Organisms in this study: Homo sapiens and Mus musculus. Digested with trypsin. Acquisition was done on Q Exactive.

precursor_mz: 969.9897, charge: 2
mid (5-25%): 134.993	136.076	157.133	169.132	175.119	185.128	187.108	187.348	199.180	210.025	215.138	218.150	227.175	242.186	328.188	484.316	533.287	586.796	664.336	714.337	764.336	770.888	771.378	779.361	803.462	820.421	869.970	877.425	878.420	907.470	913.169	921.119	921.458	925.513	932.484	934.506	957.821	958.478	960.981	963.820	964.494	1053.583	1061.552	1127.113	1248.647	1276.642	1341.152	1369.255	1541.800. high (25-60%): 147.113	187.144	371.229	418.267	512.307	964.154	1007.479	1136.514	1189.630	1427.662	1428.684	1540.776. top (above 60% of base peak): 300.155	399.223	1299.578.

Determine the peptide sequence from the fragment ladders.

A precursor at m/z 969.9897 with charge 2+ means a neutral mass of 1937.965 Da.

The y series goes from the C-terminus, and its starting value is water plus a proton (19.018):
y1 147.113: +128.095 = K
y2 218.150: +71.037 = A
y4 418.267: +200.117 = a gap that fits L/I + S, or T + V (order open)
y5 533.287: +115.020 = D
y6 664.336: +131.049 = M
y7 779.361: +115.025 = D
y8 878.420: +99.059 = V
y9 1007.479: +129.059 = E
y10 1136.514: +129.035 = E
y11 1299.578: +163.064 = Y
y12 1427.662: +128.084 = K
Going from the last y ion to the whole peptide (MH+): 511.31 = an unassigned stretch

The b series is read from the N-terminus and starts from a proton (1.007):
b2 185.128: +184.121 = a gap that fits A + L/I (order open)
b3 300.155: +115.027 = D
b4 399.223: +99.068 = V
b5 512.307: +113.084 = L/I
b7 803.462: +291.155 = a gap that fits K + Y (order open)
b9 1061.552: +258.090 = possibly E + E

From these steps alone: [gap 184.121]DVLKYEEVDMD[gap 200.117]AK. Each L may be isoleucine.

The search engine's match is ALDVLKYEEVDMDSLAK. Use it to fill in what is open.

- AL: calculated 184.121, observed 184.121
- SL: calculated 200.116, observed 200.117
Peptide mass: 1937.966 Da (calculated).

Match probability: 0.99
Assigned peaks:
300.155,b3+
1299.578,y11+
399.223,b4+
1427.662,y12+
371.229,a4+
1136.514,y10+
1540.776,y13+
1007.479,y9+
512.307,b5+
418.267,y4+
147.113,y1+
779.361,y7+
714.337,y12++
770.888,y13++
218.150,y2+
242.186,internal LK
803.462,b7+
878.420,y8+
820.421,y14++
185.128,b2+
157.133,a2+
664.336,y6+
960.981,p-H2O++
328.188,internal LDV
1061.552,b9+
533.287,y5+
484.316,a5+
136.076,immonium Y